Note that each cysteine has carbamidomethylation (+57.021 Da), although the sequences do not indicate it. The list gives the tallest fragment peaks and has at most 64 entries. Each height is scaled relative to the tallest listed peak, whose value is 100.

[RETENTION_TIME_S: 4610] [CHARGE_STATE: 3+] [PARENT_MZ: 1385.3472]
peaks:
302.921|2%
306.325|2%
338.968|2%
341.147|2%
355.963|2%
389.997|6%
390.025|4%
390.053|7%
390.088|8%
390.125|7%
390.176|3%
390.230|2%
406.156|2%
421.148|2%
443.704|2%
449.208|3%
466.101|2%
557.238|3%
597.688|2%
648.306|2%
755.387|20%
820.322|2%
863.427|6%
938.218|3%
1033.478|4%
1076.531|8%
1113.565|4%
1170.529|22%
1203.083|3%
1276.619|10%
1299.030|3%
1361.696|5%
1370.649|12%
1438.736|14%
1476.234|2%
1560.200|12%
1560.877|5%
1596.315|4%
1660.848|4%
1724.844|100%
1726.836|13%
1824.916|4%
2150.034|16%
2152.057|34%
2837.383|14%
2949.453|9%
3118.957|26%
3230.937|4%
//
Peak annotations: -
Call: unknown
Observed mass: 4153.020 Da

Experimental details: The sample: organism: Treponema phagedenis; material: cell pellet. Cleavage enzyme: trypsin. The experiment used Q Exactive as its mass spectrometer.